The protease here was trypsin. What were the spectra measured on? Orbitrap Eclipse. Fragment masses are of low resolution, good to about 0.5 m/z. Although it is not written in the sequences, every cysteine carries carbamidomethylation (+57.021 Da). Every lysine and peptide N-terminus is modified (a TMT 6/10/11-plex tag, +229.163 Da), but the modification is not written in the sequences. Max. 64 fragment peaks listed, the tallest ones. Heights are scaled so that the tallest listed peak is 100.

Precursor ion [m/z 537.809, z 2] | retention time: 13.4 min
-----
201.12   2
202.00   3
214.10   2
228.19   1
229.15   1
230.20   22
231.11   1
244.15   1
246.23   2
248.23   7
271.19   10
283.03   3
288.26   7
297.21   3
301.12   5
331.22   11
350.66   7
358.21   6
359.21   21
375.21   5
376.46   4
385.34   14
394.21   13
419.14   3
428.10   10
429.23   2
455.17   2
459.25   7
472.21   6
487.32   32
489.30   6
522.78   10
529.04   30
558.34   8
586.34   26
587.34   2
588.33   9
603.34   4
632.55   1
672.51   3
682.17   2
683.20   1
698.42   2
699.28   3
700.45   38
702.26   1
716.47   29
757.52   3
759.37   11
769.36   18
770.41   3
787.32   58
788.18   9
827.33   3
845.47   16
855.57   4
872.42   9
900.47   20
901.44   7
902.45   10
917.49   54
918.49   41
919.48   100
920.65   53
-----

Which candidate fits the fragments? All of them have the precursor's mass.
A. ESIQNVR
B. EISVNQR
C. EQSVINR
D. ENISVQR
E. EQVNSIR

E, which is EQVNSIR. Matched b and y ions by option: 4 for A, 6 for B, 6 for C, 6 for D and 12 for E.

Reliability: secure, 98%
Assigned peaks:
b5	787.32
b4	700.45
b2	487.32
precursor-H2O^2+	529.04
y6	716.47
b3	586.34
b1	359.21
b6	900.47
b5-H2O	769.36
a1	331.22
y2-NH3	271.19
y5	588.33
b5 M+1	788.18
a3	558.34
b6 M+1	901.44
a2	459.25
y2	288.26
y3-NH3	358.21
y4	489.30
y4-NH3	472.21
y3	375.21
y6-NH3	699.28
y6-H2O	698.42
b3 M+1	587.34